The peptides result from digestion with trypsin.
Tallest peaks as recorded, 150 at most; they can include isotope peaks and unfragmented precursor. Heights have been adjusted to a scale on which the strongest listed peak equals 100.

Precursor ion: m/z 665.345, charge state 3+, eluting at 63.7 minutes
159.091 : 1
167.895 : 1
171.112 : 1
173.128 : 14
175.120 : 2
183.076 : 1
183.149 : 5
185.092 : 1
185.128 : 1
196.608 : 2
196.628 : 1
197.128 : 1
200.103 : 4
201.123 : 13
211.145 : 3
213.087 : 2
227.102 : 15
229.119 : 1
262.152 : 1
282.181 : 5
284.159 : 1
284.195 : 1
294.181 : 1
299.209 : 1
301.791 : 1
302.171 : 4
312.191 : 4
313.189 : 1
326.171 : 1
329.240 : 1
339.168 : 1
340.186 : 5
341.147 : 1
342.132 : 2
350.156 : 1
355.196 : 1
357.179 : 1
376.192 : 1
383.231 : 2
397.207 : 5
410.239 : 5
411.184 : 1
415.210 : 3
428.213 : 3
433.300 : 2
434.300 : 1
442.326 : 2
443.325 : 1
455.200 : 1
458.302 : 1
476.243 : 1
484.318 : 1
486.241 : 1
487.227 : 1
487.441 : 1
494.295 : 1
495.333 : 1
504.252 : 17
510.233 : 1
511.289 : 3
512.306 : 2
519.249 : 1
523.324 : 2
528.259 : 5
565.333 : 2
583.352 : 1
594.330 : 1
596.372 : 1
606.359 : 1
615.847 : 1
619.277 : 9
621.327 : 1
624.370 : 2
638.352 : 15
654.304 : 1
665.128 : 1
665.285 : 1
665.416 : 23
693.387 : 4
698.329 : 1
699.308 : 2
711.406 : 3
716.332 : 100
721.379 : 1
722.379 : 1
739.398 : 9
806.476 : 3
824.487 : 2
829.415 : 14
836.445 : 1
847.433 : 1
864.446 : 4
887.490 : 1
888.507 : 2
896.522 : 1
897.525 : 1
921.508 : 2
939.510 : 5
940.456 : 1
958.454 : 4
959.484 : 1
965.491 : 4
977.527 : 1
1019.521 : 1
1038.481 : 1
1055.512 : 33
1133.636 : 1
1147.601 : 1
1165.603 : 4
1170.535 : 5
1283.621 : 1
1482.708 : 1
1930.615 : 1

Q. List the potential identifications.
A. TVTPIAQLDPELPDQNSR
Confidence: 99%
Lower-ranked matches: none

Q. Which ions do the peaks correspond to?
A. a2 at 173.128 | y1 at 175.120 | int. PI-CO at 183.149 | int. DP-CO at 185.092 | int. IA at 185.128 | int. AQ at 200.103 | b2 at 201.123 | int. PI at 211.145 | int. DP at 213.087 | int. PE at 227.102 | int. LD at 229.119 | y2 at 262.152 | int. PIA at 282.181 | b3-H2O at 284.159 | int. TPI-H2O at 294.181 | b3 at 302.171 | int. TPI at 312.191 | int. IAQ at 313.189 | int. LDP at 326.171 | int. PEL at 340.186 | int. PDQ at 341.147 | int. DPE at 342.132 | y6-NH3²⁺ at 350.156 | int. QLD at 357.179 | y3 at 376.192 | int. TPIA at 383.231 | int. PIAQ at 410.239 | y7²⁺ at 415.210 | int. AQLD at 428.213 | y4-H2O at 486.241 | y4-NH3 at 487.227 | b5-H2O at 494.295 | y4 at 504.252 | b5 at 512.306 | y9-H2O²⁺ at 519.249 | int. PIAQL at 523.324 | y9²⁺ at 528.259 | b6-H2O at 565.333 | y5 at 619.277 | int. PIAQLD at 638.352 | b7-H2O at 693.387 | y6-H2O at 698.329 | y6-NH3 at 699.308 | b7 at 711.406 | y6 at 716.332 | b8-H2O at 806.476 | b8 at 824.487 | y7 at 829.415 | b9-H2O at 921.508 | b9 at 939.510 | y8-H2O at 940.456 | y8 at 958.454 | y9-NH3 at 1038.481 | y9 at 1055.512 | b11-H2O at 1147.601 | b11 at 1165.603 | y10 at 1170.535 | y11 at 1283.621 | y13 at 1482.708

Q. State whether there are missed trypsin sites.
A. Missed sites: 0.

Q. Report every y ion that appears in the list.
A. y1, y2, y3, y4, y5, y6, y7, y8, y9, y10, y11 and y13.

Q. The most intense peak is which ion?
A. m/z 716.332 = y6; the last 6 residues (PDQNSR), charge 1+.